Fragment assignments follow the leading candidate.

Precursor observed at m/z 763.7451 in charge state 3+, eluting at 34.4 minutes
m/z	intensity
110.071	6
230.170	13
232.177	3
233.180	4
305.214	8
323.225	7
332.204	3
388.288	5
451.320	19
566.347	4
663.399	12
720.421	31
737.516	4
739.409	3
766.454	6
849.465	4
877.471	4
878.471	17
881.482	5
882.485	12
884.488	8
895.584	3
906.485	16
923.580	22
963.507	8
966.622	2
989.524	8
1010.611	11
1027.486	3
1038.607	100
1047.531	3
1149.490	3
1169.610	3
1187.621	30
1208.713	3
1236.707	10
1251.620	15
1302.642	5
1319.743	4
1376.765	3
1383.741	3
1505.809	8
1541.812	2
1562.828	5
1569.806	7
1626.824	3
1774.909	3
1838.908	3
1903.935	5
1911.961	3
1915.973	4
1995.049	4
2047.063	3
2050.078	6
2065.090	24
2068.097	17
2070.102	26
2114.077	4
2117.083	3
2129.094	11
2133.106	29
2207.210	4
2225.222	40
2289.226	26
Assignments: b4 at 1038.607, y4 at 720.421, y9-CH4SO at 1187.621, prec at 2289.226, b3 at 923.580, y1 at 451.320, y6 at 906.485, y9 at 1251.620, y3 at 663.399, a4 at 1010.611, b6 at 1236.707, y7-CH4SO at 989.524, whole tag at 305.214, b9-CH4SO at 1505.809, b9 at 1569.806, b10-CH4SO at 1562.828, y10-CH4SO at 1302.642, y5 at 849.465, y2 at 566.347, b7-CH4SO at 1319.743, b1 at 737.516, b12-CH4SO at 1774.909, a6 at 1208.713, b7 at 1383.741, b10 at 1626.824, b12 at 1838.908, b8-CH4SO at 1376.765, y3^2+ at 332.204, a3 at 895.584, a9 at 1541.812
Peptide call: (+304.21)-K(+304.21)ADDPTM(+15.99)GEGPDK(+304.21)
Probability: 98%
Could also be: -
Mods: a TMTpro tag on the N-terminus, a TMTpro tag on K1, oxidation on M7 and a TMTpro tag on K13
Precursor error: -0.2 ppm
Intensity explained: 56%
Backbone bonds with an ion: 10 of 12
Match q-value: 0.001
Protein: Syntaxin-binding protein 1 (Stxbp1, P61765)
Protein positions: 213-225
Taxon: Rattus norvegicus
Neutral mass: 2288.213 Da
Residues the ladder does not order: A2-D3, P5-T6

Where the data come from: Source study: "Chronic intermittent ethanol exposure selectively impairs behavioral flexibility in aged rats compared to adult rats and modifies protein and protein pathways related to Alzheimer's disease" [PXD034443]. Source organism: Rattus norvegicus. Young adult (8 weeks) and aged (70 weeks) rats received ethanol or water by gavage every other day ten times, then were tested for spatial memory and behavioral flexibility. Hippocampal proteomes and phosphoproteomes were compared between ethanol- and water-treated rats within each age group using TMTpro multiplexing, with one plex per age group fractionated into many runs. Sample conditions: material: hippocampus; time: young adult (8 weeks old at start); tmt mix: ethanol gavage and water gavage rats; fraction: 22. Proteins were subjected to digestion with trypsin. The peptides were measured on Q Exactive HF.